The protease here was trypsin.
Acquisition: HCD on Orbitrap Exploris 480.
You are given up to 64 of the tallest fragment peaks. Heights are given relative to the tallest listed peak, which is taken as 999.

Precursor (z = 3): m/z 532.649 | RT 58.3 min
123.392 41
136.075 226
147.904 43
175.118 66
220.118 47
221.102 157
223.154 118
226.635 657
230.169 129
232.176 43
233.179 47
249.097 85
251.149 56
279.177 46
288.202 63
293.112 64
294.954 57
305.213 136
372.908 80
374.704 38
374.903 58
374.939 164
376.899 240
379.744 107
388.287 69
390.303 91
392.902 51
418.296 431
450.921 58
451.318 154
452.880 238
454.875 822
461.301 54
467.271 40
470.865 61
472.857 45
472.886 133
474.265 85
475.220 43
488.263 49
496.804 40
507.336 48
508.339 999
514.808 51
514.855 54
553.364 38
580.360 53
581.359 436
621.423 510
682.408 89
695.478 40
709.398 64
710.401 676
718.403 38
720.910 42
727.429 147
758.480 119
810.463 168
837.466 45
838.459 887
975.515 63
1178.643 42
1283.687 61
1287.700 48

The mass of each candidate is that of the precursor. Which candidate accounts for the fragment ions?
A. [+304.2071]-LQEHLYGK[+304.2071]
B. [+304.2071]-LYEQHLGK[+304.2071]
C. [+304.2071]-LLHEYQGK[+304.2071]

The answer is [+304.2071]-LYEQHLGK[+304.2071], option B. Matched b and y fragment ions: 4 for A, 12 for B and 4 for C.

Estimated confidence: secure, 99%
Fragment annotation:
451.318 y1+
508.339 y2+
621.423 y3+
758.480 y4+
379.744 y4++
1178.643 y7+
418.296 b1+
581.359 b2+
710.401 b3+
838.459 b4+
975.515 b5+
488.263 b5++
390.303 a1+
553.364 a2+
682.408 a3+
810.463 a4+
223.154 int HL-CO
251.149 int HL
293.112 int YE
136.075 imm(Y)
305.213 cleaved tag